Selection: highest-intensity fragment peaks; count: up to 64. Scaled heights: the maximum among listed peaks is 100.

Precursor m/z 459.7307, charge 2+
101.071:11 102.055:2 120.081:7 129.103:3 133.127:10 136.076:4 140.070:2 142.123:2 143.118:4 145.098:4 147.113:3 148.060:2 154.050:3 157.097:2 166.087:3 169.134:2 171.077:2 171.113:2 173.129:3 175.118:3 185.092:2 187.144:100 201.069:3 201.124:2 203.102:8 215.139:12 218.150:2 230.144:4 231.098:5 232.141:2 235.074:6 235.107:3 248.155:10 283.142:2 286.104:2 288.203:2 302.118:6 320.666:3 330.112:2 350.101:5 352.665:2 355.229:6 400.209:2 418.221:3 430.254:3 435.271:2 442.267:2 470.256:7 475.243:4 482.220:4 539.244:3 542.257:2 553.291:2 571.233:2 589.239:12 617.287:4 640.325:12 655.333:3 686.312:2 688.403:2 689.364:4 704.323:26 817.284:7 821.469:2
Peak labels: 166.087: y1 | 355.229: y3 | 470.256: y4 | 617.287: y5 | 704.323: y6 | 352.665: y6^2 | 215.139: b2 | 553.291: y5-64 | 640.325: y6-64 | 686.312: y6-18 | 320.666: y6-64^2 | 187.144: a2 | 173.129: internal LS-28 | 201.124: internal LS | 235.074: internal SM(+15.99) | 248.155: internal DK(+4.03) | 350.101: internal SM(+15.99)D | 482.220: internal SM(+15.99)DK(+4.03) | 120.081: immonium F
Leading candidate: TLSM(+15.99)DK(+4.03)GF (prob. 99%)
Molecular formula: C39H59[2H]4N9O14S | Monoisotopic mass: 917.4466 Da | Error: +0.2 ppm | Protein: ATP-dependent 6-phosphofructokinase, liver type (PFKL, P17858) | Position in protein: 773-780 | Species: Homo sapiens | Order not shown by the fragments: T1-L2, K6-G7

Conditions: Sample organism: Homo sapiens. Recorded for this sample: strain: HAP1; material: cells; dose: 5 µM; time: 4 hours; extract: diGly (ubiquitin remnant) peptide enrichment. The proteins were cleaved with trypsin. The measurements used Q Exactive Plus as the mass spectrometer and HCD for fragmentation.